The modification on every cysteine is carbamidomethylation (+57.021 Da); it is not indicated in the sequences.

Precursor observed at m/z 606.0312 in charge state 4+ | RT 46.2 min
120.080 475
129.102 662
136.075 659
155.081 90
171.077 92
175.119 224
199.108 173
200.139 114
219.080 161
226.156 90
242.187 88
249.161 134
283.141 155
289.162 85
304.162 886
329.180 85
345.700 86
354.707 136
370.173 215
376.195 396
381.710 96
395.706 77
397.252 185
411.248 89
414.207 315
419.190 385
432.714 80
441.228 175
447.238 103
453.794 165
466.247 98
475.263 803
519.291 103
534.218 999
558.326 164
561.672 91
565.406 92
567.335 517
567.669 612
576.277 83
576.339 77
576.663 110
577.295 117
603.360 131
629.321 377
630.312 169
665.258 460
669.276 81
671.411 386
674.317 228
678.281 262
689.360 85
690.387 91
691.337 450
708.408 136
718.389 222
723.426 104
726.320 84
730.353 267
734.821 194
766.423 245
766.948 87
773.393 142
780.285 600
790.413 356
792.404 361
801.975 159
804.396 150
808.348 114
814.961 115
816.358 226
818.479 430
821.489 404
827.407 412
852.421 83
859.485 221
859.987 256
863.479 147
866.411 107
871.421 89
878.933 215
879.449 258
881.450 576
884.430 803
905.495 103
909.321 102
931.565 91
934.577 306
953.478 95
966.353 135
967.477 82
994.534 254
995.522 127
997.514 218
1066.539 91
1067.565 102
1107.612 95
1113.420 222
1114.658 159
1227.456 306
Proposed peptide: AKEFTNVYIKNFGEDMDDER
Est. probability: 0.99
Alternatives: none
Modified residues: none; Chemical formula: C105H157N27O37S; Precursor mass error: +0.1 ppm; Share of listed intensity explained: 36%; Bonds covered: 17 of 19; From protein: Polyadenylate-binding protein 1 (PABPC1, P11940); Residues: 187-206; Protein's organism: Homo sapiens
Annotated peaks: {"y1": 175.119, "y2": 304.162, "y3": 419.190, "y4": 534.218, "y5": 665.258, "y6": 780.285, "y7": 909.321, "y8": 966.353, "y9": 1113.420, "y10": 1227.456, "y11^2+": 678.281, "y12^2+": 734.821, "y13^2+": 816.358, "b2": 200.139, "b3": 329.180, "b5": 577.295, "b6": 691.337, "b7": 790.413, "b7^2+": 395.706, "b8": 953.478, "b15^2+": 878.933, "y11-H2O^2+": 669.276, "y12-NH3^2+": 726.320, "b6-NH3": 674.317, "b7-NH3": 773.393, "int KNFG": 447.238, "int YIKN": 519.291, "Imm-F": 120.080, "Imm-Y": 136.075}

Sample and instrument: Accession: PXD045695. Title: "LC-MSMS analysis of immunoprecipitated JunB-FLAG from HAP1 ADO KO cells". This sample is of Homo sapiens origin. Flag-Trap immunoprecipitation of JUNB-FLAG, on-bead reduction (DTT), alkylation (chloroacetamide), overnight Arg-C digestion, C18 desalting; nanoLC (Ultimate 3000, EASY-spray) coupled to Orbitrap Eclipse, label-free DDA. Recorded for this sample: strain: HAP1; material: cells; genotype: ADO knockout, transfected with JUNB-FLAG plasmid; health: chronic myelogenous leukemia derived cell line; treatment: non-targeting control siRNA; dose: 25 nM siRNA; medium: IMDM; extract: JUNB-FLAG immunoprecipitation (Flag-Trap), Arg-C digest. MS/MS on Orbitrap Eclipse, fragmentation by HCD.